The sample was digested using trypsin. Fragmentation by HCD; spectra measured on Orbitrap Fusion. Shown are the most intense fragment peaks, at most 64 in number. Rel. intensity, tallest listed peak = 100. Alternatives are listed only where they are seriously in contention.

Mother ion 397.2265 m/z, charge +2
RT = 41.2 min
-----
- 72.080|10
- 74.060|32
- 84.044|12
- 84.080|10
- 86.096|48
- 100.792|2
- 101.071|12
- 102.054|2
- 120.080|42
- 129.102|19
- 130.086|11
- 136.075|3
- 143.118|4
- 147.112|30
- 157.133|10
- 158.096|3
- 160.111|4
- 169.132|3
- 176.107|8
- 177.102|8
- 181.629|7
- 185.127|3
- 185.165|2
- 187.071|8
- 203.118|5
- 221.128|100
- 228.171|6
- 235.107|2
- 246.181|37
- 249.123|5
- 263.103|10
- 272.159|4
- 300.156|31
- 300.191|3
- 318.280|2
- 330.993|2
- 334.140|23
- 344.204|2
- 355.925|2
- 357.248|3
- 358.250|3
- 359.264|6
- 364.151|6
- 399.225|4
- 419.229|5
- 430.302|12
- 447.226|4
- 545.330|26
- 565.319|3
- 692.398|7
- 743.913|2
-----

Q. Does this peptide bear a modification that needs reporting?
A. No, none.

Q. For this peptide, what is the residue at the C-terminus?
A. K = lysine.

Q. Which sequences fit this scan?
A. TFDAIVK, confident

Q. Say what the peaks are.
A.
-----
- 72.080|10 imm V
- 74.060|32 a1
- 84.044|12 ?
- 84.080|10 imm K-NH3
- 86.096|48 imm L/I
- 100.792|2 ?
- 101.071|12 ?
- 102.054|2 ?
- 120.080|42 imm F
- 129.102|19 y1-H2O
- 130.086|11 y1-NH3
- 136.075|3 ?
- 143.118|4 ?
- 147.112|30 y1
- 157.133|10 int. AI-CO
- 158.096|3 ?
- 160.111|4 ?
- 169.132|3 ?
- 176.107|8 ?
- 177.102|8 ?
- 181.629|7 ?
- 185.127|3 int. AI
- 185.165|2 ?
- 187.071|8 int. DA
- 203.118|5 ?
- 221.128|100 a2
- 228.171|6 y2-H2O
- 235.107|2 int. FD-CO
- 246.181|37 y2
- 249.123|5 b2
- 263.103|10 int. FD
- 272.159|4 ?
- 300.156|31 int. DAI
- 300.191|3 ?
- 318.280|2 ?
- 330.993|2 ?
- 334.140|23 int. FDA
- 344.204|2 ?
- 355.925|2 ?
- 357.248|3 ?
- 358.250|3 ?
- 359.264|6 y3
- 364.151|6 b3
- 399.225|4 int. DAIV
- 419.229|5 ?
- 430.302|12 y4
- 447.226|4 int. FDAI
- 545.330|26 y5
- 565.319|3 ?
- 692.398|7 y6
- 743.913|2 ?
-----

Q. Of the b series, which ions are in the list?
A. b2 and b3.

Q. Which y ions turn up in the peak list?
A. y1, y2, y3, y4, y5 and y6.

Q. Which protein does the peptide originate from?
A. Protein MITOFERRINLIKE 1, chloroplastic (MFL1, Q9FHX2), residues 154 to 160 (other genes whose proteins hold it: 2).